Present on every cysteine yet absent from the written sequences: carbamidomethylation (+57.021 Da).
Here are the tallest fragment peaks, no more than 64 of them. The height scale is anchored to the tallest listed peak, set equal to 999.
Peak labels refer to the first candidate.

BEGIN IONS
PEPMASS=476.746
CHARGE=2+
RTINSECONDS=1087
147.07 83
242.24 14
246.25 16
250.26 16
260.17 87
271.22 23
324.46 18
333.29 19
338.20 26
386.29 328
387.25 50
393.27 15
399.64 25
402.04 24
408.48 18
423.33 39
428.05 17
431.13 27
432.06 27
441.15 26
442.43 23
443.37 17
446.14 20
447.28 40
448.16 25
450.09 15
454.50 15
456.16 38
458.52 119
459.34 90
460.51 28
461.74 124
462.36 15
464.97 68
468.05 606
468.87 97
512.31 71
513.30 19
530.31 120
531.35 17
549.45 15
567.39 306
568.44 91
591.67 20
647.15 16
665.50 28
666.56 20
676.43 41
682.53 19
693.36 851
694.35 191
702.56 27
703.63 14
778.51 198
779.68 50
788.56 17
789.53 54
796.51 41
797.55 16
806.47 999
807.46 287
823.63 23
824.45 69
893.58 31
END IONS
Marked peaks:
- 147.07: y1+ +K
- 260.17: y2+ +I
- 423.33: y3+ +Y
- 567.39: y5+ +GS
- 796.51: y7+ +ND
- 271.22: b2+ +RN
- 386.29: b3+ +D
- 530.31: b5+ +GS
- 693.36: b6+ +Y
- 806.47: b7+ +I
- 512.31: b5-H2O+
- 676.43: b6-NH3+
- 789.53: b7-NH3+
- 778.51: y7-H2O+ or a7+
- 468.05: precursor-H2O++
- 387.25: b3+ iso1
- 531.35: b5+ iso1
- 568.44: y5+ iso1
- 694.35: b6+ iso1
- 797.55: y7+ iso1
- 807.46: b7+ iso1
Interpretation: RNDGSYIK (secure, 99%)
Calculated monoisotopic mass: 951.4774 Da; Share of listed intensity explained: 76%; Backbone bonds with an ion: 6 of 7; Protein match: Large ribosomal subunit protein uL14 (rplN, A6QJ82); Location: 71-78

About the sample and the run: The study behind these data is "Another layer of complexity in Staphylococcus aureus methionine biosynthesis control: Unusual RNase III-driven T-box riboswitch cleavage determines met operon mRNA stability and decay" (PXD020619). Sample: Staphylococcus aureus subsp. aureus str. Newman. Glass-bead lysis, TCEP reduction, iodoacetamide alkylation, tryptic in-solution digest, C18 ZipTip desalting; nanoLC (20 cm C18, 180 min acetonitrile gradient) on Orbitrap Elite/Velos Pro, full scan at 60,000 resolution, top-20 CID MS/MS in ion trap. Cleaved with trypsin. Fragmentation used: CID. Expect fragment mass errors of up to 0.5 m/z.